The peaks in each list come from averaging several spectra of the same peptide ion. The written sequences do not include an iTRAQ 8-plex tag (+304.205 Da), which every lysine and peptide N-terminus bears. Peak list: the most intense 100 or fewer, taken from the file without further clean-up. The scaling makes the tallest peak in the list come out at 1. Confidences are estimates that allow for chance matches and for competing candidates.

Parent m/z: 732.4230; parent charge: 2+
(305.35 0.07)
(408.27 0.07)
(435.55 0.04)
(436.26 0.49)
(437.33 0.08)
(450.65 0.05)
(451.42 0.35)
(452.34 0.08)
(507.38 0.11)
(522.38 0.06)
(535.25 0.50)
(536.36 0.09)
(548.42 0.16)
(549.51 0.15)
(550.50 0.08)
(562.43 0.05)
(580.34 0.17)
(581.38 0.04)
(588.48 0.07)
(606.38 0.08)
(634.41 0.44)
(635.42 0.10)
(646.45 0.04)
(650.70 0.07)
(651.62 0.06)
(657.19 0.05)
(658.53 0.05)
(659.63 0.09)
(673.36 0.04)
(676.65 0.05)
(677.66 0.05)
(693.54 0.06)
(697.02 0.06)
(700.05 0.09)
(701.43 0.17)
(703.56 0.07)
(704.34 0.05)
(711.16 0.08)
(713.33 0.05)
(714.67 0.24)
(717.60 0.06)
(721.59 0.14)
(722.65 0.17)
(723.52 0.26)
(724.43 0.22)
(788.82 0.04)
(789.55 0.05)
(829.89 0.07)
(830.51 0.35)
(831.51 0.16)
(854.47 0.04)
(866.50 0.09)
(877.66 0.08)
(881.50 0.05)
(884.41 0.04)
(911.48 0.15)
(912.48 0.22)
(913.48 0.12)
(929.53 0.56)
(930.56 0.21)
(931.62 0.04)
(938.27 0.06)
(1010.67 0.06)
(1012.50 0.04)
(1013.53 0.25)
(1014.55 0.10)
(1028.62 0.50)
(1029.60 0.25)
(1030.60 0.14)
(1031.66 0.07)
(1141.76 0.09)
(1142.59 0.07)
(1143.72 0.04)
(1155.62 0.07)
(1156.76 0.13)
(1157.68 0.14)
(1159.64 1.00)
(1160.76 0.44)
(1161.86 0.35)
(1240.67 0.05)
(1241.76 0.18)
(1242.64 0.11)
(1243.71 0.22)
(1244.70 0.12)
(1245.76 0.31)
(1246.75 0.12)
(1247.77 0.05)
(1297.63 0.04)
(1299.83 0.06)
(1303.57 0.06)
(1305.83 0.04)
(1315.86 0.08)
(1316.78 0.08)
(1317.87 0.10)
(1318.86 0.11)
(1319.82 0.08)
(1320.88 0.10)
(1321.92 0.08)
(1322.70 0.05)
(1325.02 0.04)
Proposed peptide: MVVSYEK
How sure: near certain
Other candidates: none in contention
Calculated monoisotopic mass: 1462.8315 Da | Bonds covered: 5 of 6 | Protein match: Magnesium-protoporphyrin IX monomethyl ester [oxidative] cyclase, chloroplastic (CRD1, Q9M591) | Residues: 349-355 | Taxon: Arabidopsis thaliana | Order not fixed by the main ion series: S4-Y5
Annotation: 408.27 is a1; 436.26 is b1; 437.33 is b1 isotope; 451.42 is y1; 452.34 is y1 isotope; 507.38 is a2; 535.25 is b2; 536.36 is b2 isotope; 562.43 is y2-H2O; 580.34 is y2; 581.38 is y2 isotope; 606.38 is a3; 634.41 is b3; 635.42 is b3 isotope; 723.52 is precursor-H2O++; 830.51 is y4; 831.51 is y4 isotope; 866.50 is b5-H2O; 884.41 is b5; 911.48 is y5-H2O; 912.48 is y5-NH3; 913.48 is y5-NH3 isotope; 929.53 is y5; 930.56 is y5 isotope; 1010.67 is y6-H2O; 1013.53 is b6; 1014.55 is b6 isotope; 1028.62 is y6; 1029.60 is y6 isotope

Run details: Organism(s): Arabidopsis thaliana. Fragmentation was carried out by CID. Fragment masses are of low resolution, good to about 0.5 m/z.